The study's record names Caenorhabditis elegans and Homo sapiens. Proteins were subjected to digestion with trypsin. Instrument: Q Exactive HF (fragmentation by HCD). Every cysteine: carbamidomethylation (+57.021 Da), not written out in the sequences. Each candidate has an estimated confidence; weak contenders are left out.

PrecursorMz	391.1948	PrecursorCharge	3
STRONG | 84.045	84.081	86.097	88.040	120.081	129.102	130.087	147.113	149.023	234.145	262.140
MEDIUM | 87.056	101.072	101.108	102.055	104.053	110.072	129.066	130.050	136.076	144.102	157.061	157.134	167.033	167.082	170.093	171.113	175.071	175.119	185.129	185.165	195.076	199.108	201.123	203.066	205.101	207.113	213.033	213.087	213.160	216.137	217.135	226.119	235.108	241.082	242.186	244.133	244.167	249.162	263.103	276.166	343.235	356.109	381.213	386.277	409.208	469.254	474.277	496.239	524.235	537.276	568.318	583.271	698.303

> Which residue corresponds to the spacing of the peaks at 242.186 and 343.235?
The interval measures 101.049 and matches threonine (T), residue mass 101.048.

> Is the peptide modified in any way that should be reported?
No reportable modification.

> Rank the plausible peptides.
KLTMDSDFSK - 0.99

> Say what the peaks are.
y(1) = 147.11, y(2) = 234.15, y(3) = 381.21, y(4) = 496.24, y(5) = 583.27, y(6) = 698.30, b(2) = 242.19, b(3) = 343.24, b(4) = 474.28, y(1)-H2O = 129.10, y(1)-NH3 = 130.09, y(2)-H2O = 216.14, a(1) = 101.11, immonium K-NH3 = 84.08, immonium L/I = 86.10, immonium D = 88.04, immonium M = 104.05, immonium F = 120.08